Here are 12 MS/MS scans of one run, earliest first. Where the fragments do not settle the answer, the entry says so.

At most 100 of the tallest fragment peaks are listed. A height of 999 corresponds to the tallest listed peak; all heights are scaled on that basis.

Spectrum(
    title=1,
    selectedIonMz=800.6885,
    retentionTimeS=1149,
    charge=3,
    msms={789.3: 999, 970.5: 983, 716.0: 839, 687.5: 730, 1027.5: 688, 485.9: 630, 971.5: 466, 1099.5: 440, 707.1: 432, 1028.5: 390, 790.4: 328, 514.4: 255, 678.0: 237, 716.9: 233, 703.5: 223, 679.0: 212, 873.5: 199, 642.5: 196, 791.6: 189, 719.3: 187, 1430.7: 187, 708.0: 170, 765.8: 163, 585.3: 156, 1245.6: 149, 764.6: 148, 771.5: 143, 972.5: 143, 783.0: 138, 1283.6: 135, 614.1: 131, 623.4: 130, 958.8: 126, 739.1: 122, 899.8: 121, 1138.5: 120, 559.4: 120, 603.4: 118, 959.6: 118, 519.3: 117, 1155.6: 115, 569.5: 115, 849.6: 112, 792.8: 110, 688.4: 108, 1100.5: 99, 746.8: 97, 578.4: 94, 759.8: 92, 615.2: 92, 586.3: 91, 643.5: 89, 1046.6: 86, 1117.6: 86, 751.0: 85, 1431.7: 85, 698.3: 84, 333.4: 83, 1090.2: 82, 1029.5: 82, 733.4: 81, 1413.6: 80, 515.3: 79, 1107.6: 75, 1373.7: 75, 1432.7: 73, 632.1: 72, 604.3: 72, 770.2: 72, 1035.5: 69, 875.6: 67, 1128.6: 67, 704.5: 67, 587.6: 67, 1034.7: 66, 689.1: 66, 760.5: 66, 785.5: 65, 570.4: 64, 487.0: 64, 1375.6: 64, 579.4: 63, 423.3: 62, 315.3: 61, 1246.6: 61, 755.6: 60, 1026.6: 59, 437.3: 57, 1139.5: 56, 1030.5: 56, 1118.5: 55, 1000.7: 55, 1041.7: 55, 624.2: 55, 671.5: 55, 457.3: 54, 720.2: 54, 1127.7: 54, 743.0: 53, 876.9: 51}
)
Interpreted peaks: -
Putative peptide: none found

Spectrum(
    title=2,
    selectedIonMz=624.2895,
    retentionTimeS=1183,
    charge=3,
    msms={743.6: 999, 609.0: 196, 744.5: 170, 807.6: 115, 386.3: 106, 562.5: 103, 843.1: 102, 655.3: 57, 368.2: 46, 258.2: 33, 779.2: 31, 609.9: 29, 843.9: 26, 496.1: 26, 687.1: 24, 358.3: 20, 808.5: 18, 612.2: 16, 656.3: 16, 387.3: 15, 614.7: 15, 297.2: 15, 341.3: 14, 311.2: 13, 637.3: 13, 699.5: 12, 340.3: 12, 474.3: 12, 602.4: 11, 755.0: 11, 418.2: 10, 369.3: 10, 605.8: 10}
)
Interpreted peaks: y16++ at 743.6 | y13++ at 609.0 | y18++ at 807.6 | b5 at 386.3 | y19+++ at 562.5 | y19++ at 843.1 | b8 at 655.3 | b5-H2O at 368.2 | b3 at 258.2 | y17++ at 779.2 | y15++ at 687.1 | a5 at 358.3 | b8 iso1 at 656.3 | b5 iso1 at 387.3 | b5-H2O iso1 at 369.3
Putative peptide: GEAGAP[+15.9949]GVP[+15.9949]GGKGDSGAP[+15.9949]GER 40%

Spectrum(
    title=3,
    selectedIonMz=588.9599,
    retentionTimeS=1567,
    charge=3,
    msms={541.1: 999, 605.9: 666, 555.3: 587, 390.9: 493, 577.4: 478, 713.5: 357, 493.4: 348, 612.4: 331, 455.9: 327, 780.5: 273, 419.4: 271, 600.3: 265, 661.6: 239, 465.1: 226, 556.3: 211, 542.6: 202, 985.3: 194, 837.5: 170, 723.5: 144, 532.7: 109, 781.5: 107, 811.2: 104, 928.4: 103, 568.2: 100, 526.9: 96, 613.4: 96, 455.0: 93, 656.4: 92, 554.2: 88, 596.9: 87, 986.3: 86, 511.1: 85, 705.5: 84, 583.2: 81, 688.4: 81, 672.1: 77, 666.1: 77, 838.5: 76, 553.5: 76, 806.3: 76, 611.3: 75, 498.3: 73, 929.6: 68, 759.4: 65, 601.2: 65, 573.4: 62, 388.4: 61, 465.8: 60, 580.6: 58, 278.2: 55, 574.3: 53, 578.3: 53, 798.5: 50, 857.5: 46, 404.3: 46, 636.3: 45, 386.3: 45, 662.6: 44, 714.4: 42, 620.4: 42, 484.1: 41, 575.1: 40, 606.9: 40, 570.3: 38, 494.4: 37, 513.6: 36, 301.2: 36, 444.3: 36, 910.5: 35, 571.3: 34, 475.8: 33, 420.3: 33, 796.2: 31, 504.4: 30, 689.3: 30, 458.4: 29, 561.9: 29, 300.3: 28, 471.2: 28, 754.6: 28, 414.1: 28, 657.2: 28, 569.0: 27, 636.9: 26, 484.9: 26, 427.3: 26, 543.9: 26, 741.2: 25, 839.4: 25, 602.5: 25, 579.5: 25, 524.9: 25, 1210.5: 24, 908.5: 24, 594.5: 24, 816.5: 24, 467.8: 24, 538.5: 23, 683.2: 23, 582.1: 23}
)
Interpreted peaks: b14++ at 605.9 | y5 at 555.3 | y8++ at 390.9 | b13++ at 577.4 | b7 at 713.5 | b11++ at 493.4 | y6 at 612.4 | b10-H2O++ at 455.9 | y8 at 780.5 | y9++ at 419.4 | b6 at 600.3 | b10++ at 465.1 | y5 iso1 at 556.3 | b11 at 985.3 | y9 at 837.5 | b12-H2O++ at 532.7 | y8 iso1 at 781.5 | b10 at 928.4 | y12++ at 526.9 | y6 iso1 at 613.4 | y10++ at 455.0 | b14-H2O++ at 596.9 | b11 iso1 at 986.3 | y9 iso1 at 838.5 | y11++ at 498.3 | b10 iso1 at 929.6 | b6 iso1 at 601.2 | b9 at 857.5 | b7 iso1 at 714.4 | b3 at 301.2 | b10-H2O at 910.5 | y4 at 458.4 | b5 at 471.2 | b14 at 1210.5 | y10 at 908.5
Putative peptide: RGSP[+15.9949]GEP[+15.9949]GSAGPAGPP[+15.9949]GLR 70%

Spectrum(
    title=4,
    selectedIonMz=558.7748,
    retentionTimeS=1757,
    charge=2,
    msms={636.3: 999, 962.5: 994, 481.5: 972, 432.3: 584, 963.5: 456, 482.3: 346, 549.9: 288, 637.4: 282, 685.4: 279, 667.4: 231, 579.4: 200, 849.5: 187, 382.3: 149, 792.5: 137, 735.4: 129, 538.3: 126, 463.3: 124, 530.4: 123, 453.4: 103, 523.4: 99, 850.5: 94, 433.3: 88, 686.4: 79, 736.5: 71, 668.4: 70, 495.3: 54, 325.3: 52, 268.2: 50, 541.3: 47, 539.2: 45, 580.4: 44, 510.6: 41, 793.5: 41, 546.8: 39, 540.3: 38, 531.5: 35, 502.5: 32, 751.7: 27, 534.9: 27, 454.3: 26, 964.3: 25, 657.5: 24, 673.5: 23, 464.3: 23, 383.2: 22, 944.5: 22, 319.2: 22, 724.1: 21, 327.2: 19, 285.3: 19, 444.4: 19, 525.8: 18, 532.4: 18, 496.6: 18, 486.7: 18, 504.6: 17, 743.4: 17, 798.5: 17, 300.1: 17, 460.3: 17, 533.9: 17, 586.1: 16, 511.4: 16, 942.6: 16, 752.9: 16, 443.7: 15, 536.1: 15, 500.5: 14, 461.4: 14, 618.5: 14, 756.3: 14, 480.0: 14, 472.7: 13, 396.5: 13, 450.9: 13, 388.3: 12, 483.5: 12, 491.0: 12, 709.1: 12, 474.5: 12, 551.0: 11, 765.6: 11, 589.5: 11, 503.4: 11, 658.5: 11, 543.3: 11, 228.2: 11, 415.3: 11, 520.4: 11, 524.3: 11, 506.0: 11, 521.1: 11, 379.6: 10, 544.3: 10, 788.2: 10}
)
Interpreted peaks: y6 at 636.3 | y10 at 962.5 | b6 or y10++ at 481.5 | y4 at 432.3 | y10 iso1 at 963.5 | precursor-H2O++ at 549.9 | y6 iso1 at 637.4 | b8 at 685.4 | b8-H2O at 667.4 | y5 at 579.4 | y9 at 849.5 | b5 at 382.3 | y8 at 792.5 | y7 at 735.4 | b7 at 538.3 | b6-H2O at 463.3 | y11++ at 530.4 | y9 iso1 at 850.5 | y4 iso1 at 433.3 | b8 iso1 at 686.4 | y7 iso1 at 736.5 | b4 at 325.3 | b3 at 268.2 | b7 iso1 at 539.2 | y5 iso1 at 580.4 | y8 iso1 at 793.5 | b6-H2O iso1 at 464.3 | b5 iso1 at 383.2 | y10-H2O at 944.5 | y3 at 319.2
Putative peptide: GPP[+15.9949]GGVGFP[+15.9949]GSR 75%

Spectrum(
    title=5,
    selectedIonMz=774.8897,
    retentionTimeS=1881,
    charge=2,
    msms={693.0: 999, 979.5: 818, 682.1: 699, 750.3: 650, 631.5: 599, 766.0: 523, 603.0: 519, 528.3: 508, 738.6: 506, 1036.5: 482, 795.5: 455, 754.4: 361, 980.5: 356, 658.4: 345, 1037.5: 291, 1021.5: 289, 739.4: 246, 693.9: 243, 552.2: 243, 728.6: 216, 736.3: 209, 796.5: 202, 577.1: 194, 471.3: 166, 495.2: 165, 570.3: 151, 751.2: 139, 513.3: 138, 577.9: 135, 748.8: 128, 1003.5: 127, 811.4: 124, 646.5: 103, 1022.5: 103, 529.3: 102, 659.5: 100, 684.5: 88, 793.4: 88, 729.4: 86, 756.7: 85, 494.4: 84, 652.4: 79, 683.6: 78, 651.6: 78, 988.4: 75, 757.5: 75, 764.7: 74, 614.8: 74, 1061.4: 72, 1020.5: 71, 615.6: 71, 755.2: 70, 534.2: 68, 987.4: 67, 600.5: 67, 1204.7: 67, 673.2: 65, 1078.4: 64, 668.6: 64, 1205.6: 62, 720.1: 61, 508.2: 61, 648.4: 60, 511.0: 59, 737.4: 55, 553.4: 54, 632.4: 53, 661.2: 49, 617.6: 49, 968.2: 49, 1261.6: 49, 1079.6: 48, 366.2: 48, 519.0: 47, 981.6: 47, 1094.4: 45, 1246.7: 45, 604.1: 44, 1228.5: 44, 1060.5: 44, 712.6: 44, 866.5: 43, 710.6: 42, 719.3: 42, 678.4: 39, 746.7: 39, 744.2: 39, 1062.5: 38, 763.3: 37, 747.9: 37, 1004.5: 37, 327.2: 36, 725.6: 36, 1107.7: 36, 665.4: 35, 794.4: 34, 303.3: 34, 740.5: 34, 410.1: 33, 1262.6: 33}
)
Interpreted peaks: -
Putative peptide: no peptide assigned

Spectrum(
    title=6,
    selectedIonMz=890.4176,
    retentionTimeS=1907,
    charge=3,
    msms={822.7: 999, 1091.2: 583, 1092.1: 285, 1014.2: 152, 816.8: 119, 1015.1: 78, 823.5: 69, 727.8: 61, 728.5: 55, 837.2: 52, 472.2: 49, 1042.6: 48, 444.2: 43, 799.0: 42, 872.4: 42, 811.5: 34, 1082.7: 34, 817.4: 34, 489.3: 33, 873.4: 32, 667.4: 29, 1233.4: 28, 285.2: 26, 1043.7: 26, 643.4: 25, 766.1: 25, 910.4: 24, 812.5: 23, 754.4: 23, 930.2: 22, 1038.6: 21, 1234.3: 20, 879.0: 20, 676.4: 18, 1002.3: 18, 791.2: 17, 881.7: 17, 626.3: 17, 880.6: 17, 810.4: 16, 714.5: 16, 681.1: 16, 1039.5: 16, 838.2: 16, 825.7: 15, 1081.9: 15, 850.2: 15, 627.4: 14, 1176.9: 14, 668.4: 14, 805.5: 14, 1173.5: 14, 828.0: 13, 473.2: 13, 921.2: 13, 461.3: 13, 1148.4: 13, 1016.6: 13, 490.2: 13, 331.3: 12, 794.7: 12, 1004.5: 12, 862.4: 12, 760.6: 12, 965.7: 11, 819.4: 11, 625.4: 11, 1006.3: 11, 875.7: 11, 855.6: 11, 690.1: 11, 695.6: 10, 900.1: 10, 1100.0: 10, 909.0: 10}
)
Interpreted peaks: y28+++ at 822.7 | y25++ at 1091.2 | y23++ at 1014.2 | b18++ or y28-H2O+++ at 816.8 | y19++ at 837.2 | y24++ at 1042.6 | y9 at 811.5 | b5 at 489.3 | y7 at 667.4 | y28++ at 1233.4 | b7 at 643.4 | y8 at 754.4 | b21++ at 930.2 | y12 at 1038.6 | y12 iso1 at 1039.5 | y7 iso1 at 668.4 | b5 iso1 at 490.2
Putative peptide: GFP[+15.9949]GNPGPP[+15.9949]GSP[+15.9949]GAAGHQGAVGSP[+15.9949]GPAGPR 60%

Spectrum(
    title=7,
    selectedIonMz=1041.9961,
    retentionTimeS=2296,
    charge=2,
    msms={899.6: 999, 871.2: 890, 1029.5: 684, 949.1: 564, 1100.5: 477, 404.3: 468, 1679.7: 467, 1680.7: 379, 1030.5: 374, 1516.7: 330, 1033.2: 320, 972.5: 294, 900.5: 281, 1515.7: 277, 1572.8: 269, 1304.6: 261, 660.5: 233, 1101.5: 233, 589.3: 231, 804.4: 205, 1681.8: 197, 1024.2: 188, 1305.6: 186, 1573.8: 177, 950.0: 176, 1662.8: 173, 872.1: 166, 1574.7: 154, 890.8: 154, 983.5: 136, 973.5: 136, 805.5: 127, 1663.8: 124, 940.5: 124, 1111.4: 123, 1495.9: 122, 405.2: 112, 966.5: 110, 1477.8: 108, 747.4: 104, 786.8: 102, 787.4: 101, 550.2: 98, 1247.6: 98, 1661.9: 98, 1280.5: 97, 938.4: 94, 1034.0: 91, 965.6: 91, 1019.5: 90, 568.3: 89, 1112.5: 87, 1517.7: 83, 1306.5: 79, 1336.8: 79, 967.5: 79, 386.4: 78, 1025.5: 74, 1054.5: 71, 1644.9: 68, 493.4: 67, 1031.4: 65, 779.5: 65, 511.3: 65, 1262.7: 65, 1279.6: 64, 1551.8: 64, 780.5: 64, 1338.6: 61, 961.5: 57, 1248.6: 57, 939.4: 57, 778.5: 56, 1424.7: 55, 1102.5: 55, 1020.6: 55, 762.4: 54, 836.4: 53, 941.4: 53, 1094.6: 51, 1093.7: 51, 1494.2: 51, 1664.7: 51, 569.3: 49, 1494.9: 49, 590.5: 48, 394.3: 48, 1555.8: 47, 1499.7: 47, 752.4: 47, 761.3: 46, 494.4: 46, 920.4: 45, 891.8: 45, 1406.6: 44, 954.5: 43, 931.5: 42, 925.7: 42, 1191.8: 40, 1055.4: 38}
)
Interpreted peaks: -
Putative peptide: no peptide assigned

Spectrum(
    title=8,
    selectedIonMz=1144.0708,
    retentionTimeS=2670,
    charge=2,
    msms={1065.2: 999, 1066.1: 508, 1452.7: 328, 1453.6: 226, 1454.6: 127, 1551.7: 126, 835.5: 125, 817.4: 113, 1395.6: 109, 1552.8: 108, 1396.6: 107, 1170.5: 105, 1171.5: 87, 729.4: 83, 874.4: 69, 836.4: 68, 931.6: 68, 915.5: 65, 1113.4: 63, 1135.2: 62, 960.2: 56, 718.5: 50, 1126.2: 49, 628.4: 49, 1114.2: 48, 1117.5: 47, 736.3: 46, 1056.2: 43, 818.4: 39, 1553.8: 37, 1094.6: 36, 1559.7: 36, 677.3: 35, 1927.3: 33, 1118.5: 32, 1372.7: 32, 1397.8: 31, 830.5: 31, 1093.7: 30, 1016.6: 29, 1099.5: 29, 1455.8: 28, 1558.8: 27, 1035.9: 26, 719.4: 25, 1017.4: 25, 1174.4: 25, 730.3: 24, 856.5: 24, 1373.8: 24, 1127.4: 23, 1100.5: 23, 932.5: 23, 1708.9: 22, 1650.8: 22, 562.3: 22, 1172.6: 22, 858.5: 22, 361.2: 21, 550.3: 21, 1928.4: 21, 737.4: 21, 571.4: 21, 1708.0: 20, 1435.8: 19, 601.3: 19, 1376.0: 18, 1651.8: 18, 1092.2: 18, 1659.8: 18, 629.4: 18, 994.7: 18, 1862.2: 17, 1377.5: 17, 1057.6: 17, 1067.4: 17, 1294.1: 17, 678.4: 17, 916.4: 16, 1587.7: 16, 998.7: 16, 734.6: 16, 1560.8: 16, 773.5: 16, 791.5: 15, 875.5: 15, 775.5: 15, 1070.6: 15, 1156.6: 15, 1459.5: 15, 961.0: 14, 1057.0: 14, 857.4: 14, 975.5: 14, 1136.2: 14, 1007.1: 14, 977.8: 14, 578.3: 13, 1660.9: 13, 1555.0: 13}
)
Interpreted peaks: y23++ at 1065.2 | y15 at 1452.7 | y15 iso1 at 1453.6 | y16 at 1551.7 | b10 at 835.5 | b10-H2O at 817.4 | y14 at 1395.6 | y16 iso1 at 1552.8 | y14 iso1 at 1396.6 | y12 at 1170.5 | y12 iso1 at 1171.5 | y7 at 729.4 | b11-H2O at 874.4 | b10 iso1 at 836.4 | y20++ at 931.6 | y9 at 915.5 | y11 at 1113.4 | precursor-H2O++ at 1135.2 | y6 at 628.4 | y11 iso1 at 1114.2 | b13 at 1117.5 | b9 at 736.3 | b13 iso1 at 1118.5 | b16 at 1372.7 | y24++ at 1093.7 | b13-H2O at 1099.5 | b18 at 1558.8 | b14 at 1174.4 | y7 iso1 at 730.3 | b16 iso1 at 1373.8 | y17 at 1650.8 | b7-H2O at 562.3 | y8 at 858.5 | y3 at 361.2 | b9 iso1 at 737.4 | y5 at 571.4 | y17 iso1 at 1651.8 | b19 at 1659.8 | y6 iso1 at 629.4 | y9 iso1 at 916.4 | b11-H2O iso1 at 875.5 | b19 iso1 at 1660.9
Putative peptide: TGPP[+15.9949]GPGGVVGPQGPTGETGPIGER 70%

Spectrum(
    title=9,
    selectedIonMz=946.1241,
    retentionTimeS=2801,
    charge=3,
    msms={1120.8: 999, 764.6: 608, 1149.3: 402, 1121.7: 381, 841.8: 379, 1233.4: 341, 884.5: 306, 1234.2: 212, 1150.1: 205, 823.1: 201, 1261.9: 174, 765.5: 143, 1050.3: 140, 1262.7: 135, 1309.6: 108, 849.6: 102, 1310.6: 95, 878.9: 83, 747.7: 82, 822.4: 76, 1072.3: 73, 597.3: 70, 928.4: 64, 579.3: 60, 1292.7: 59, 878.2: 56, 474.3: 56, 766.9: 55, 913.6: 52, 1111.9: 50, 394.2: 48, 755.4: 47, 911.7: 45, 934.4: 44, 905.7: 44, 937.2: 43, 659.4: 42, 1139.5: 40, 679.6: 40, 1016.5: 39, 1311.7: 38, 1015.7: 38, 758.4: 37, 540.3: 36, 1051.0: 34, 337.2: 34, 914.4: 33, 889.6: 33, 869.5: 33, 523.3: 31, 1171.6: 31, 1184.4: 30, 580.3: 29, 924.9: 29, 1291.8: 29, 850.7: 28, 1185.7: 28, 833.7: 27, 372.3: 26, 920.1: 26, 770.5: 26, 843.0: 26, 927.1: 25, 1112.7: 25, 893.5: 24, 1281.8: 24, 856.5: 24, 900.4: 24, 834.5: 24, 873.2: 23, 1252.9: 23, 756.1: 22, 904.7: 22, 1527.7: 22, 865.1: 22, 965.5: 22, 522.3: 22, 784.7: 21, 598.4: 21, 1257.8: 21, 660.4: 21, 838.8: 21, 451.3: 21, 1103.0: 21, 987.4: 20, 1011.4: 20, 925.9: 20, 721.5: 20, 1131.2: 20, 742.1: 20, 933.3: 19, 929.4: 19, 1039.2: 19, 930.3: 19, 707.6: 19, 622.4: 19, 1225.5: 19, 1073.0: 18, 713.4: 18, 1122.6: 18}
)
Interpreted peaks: y23++ at 1120.8 | y16++ at 764.6 | y24++ at 1149.3 | y27+++ at 841.8 | y26++ at 1233.4 | y28+++ at 884.5 | y27++ at 1261.9 | b14 at 1309.6 | y18++ at 849.6 | b14 iso1 at 1310.6 | y23+++ at 747.7 | b7 at 597.3 | b7-H2O at 579.3 | y4 at 474.3 | y19++ at 913.6 | y6 at 659.4 | b12 at 1139.5 | y7 at 758.4 | b6 at 540.3 | y8-H2O at 869.5 | y16 at 1527.7 | b6-H2O at 522.3 | b7 iso1 at 598.4 | y6 iso1 at 660.4 | b11 at 1011.4
Putative peptide: GEQGPAGPP[+15.9949]GFQGLP[+15.9949]GPSGTAGEVGKP[+15.9949]GER 70%

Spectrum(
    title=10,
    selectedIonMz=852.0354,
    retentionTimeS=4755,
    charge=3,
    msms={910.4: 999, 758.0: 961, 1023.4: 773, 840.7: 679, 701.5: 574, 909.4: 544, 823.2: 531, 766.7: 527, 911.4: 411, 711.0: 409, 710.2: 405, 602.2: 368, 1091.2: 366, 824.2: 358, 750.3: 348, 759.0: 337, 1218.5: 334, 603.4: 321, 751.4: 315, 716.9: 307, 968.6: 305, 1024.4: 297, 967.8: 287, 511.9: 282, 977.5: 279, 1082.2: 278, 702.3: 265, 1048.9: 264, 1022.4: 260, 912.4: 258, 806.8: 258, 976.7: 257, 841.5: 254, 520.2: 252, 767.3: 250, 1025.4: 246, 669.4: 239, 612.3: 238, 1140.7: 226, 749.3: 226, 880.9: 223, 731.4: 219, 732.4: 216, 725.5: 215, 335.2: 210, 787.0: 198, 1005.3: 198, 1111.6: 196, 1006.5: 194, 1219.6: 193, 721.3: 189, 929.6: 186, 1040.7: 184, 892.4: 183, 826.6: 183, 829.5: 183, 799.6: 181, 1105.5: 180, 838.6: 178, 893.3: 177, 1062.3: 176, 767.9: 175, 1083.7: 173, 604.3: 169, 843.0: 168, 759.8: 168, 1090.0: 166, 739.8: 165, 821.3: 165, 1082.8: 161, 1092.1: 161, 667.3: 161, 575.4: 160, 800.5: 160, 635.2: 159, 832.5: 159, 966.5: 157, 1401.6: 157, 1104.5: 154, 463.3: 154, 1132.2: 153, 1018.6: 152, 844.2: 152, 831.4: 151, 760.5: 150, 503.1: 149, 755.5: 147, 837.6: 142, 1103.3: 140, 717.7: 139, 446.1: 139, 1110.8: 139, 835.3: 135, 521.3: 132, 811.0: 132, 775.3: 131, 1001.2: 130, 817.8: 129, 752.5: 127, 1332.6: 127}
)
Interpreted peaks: y7 at 910.4 | y8 at 1023.4 | b14++ at 823.2 | b13++ at 766.7 | y7 iso1 at 911.4 | b12++ at 710.2 | b5 at 602.2 | y18++ at 1091.2 | y6 at 750.3 | y8 iso1 at 1024.4 | y4 at 520.2 | y11++ at 669.4 | y10++ at 612.3 | y19++ at 1140.7 | y2 at 335.2 | b8 at 1005.3 | y5 at 635.2 | b9 at 1104.5 | y3 at 463.3 | b19++ at 1110.8 | y13++ at 775.3
Putative peptide: NC[+57.0215]VDINEC[+57.0215]VLNSLLC[+57.0215]DN[+0.9840]GQC[+57.0215]R 90%
Molecular formula: C99H164N32O39S4 | Monoisotopic mass: 2553.0716 Da | Organism: Rattus norvegicus | Stretches of unproven order: N1-C2, D4-I5, N6-C8, C20-R21

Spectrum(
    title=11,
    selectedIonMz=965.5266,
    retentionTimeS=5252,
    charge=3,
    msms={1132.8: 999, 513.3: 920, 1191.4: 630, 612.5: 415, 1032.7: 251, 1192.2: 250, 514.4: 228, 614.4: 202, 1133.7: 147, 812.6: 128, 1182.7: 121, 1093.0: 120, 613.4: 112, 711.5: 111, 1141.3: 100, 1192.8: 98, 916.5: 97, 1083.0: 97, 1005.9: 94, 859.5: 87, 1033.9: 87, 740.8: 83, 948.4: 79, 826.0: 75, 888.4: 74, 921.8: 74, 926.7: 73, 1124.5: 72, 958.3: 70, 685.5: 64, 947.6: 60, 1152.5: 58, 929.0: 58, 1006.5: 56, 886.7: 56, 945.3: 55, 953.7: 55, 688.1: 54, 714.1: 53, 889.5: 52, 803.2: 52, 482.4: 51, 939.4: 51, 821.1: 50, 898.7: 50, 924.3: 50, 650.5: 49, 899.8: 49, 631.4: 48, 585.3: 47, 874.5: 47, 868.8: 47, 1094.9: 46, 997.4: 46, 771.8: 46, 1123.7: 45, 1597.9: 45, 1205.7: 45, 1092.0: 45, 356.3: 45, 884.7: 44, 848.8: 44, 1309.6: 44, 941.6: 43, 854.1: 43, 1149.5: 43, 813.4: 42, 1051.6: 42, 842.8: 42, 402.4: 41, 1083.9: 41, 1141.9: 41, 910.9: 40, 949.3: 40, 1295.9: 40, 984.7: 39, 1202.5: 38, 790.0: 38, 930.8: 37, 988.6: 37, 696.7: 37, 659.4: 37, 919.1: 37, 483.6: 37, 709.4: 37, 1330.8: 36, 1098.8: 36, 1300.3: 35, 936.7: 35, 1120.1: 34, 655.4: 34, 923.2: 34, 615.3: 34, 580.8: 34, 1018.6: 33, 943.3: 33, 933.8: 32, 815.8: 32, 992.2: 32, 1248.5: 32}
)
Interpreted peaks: b23-H2O++ at 1132.8 | y5 at 513.3 | b24++ at 1191.4 | y6 at 612.5 | b21-H2O++ at 1032.7 | y5 iso1 at 514.4 | b7 at 614.4 | y8 at 812.6 | y6 iso1 at 613.4 | y7 or b8 at 711.5 | y12-H2O at 1192.8 | b20++ at 1005.9 | y8 iso1 at 813.4 | b11 at 1051.6 | y10 at 984.7 | b7 iso1 at 615.3
Putative peptide: VGSAADIPINISETDLSLLTATVVPPSGR selected as M+1 60% or VGSAADIPIN[+0.9840]ISETDLSLLTATVVPPSGR 20%

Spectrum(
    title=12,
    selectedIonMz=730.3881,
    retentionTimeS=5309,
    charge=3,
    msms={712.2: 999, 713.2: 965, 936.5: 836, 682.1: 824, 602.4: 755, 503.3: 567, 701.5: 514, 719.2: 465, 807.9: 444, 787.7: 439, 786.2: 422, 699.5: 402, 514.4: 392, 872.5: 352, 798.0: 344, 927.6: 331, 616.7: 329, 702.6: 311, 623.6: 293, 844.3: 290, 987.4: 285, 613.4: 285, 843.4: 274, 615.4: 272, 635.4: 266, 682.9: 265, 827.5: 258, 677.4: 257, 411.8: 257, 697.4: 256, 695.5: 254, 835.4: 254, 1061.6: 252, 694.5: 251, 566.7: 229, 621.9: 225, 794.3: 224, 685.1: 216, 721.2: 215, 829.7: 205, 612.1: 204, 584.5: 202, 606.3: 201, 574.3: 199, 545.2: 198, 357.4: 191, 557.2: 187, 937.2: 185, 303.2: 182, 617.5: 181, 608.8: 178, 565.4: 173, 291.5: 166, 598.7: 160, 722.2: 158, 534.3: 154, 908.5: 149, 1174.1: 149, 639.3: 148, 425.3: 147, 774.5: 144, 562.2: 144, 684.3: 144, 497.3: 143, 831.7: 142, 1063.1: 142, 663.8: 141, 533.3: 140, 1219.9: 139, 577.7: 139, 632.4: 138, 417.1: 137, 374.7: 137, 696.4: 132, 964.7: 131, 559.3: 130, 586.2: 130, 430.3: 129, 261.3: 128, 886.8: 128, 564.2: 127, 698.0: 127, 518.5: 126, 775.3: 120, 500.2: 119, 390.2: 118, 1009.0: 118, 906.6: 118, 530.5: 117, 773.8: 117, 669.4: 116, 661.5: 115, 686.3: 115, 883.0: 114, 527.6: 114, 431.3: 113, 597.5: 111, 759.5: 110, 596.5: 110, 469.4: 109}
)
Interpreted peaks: b18++ or y18++ at 936.5 | y6 at 602.4 | y5 at 503.3 | y7 at 701.5 | y15++ at 787.7 | b9 at 987.4 | b16++ at 843.4 | b8 at 827.5 | y8 at 829.7
Putative peptide: DTTPLSVLC[+57.0215]GSDIQVVSVGIK selected as M+1 65% or DTTPLSVLC[+57.0215]GSDIQ[+0.9840]VVSVGIK 20%

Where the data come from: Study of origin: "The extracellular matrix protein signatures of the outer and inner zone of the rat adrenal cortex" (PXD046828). Species: Rattus norvegicus. The study compares the extracellular matrix proteome of the outer fraction (capsule, subcapsular cells and zona glomerulosa) and the inner fraction (zona fasciculata/reticularis) of the rat adrenal cortex after decellularization. Samples from male and female rats (three pooled samples per sex and fraction, five animals each) were also compared by sex using label-free quantification. The sample: strain: Sprague-Dawley; extract: decellularized extracellular matrix; sex: female. Proteins were cut into peptides with trypsin. Recorded with CID fragmentation (instrument: LTQ Orbitrap Velos). The fragment scans are low resolution (about ±0.5 m/z).